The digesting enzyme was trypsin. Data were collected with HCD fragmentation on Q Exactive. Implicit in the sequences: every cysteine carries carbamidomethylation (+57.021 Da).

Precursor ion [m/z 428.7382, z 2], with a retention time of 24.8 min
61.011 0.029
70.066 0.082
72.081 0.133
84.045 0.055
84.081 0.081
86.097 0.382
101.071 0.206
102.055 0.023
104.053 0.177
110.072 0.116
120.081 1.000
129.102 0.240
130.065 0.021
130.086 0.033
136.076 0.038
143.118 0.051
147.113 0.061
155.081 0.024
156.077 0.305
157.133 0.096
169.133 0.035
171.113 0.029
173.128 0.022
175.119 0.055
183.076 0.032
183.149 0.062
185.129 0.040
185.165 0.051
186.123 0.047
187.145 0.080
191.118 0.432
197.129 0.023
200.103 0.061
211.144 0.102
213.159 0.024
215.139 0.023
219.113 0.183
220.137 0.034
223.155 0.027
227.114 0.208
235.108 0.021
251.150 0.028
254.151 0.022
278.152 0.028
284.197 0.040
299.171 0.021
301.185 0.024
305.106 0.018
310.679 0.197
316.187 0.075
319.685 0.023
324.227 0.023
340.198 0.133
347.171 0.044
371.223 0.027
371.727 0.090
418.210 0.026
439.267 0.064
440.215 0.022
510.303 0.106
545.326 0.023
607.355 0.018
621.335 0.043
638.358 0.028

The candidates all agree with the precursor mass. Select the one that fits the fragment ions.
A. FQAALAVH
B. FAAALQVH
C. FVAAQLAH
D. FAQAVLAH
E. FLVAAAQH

Answer: D

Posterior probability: 99%
Fragment assignments:
mz,ion
72.081,imm(V)
84.045,imm(Q-NH3)
86.097,imm(L/I)
101.071,imm(Q)
110.072,imm(H)
120.081,imm(F)
143.118,AV-CO internal
156.077,y1
157.133,LA-CO internal
171.113,AV internal
185.129,LA internal
185.165,VL-CO internal
191.118,a2
200.103,AQ internal
213.159,VL internal
219.113,b2
220.137,y4²⁺
227.114,y2
284.197,AVL internal
299.171,QAV internal
319.685,y6²⁺
340.198,y3
347.171,b3
418.210,b4
439.267,y4
510.303,y5
621.335,y6-NH3
638.358,y6